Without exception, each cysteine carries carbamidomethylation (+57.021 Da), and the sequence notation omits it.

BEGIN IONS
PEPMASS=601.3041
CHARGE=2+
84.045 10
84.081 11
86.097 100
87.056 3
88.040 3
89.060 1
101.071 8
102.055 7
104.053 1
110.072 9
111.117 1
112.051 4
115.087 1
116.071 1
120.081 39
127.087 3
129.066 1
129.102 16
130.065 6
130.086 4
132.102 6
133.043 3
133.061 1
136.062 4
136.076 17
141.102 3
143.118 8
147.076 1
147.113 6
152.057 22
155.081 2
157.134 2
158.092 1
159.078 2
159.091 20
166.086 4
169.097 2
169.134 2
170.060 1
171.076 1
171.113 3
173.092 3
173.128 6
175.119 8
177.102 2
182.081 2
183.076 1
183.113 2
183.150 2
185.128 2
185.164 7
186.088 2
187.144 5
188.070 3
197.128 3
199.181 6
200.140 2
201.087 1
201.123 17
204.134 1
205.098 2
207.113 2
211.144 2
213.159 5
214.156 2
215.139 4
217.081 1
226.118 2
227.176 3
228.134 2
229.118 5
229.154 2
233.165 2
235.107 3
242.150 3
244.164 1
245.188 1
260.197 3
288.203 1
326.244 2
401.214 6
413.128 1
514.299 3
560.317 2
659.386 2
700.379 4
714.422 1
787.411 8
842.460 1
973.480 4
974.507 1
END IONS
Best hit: DIWSWIPER
Estimated confidence: 99%
Bonds covered: 6 of 8
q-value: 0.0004
Protein match: TBC1 domain family member 24 (Tbc1d24, Q3UUG6)
Fragment assignments: 84.05 Imm-E-H2O; 86.10 Imm-L/I; 88.04 a(1); 102.06 Imm-E; 158.09 y(1)-NH3; 159.09 Imm-W; 175.12 y(1); 201.12 a(2); 229.12 b(2); 401.21 y(3); 514.30 y(4); 700.38 y(5); 787.41 y(6); 973.48 y(7)

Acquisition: organism=Mus musculus. The sample: strain: NOD; material: pancreatic islets. Protease: trypsin. Spectra from timsTOF. Note that fragments of known charge are reported as if singly charged.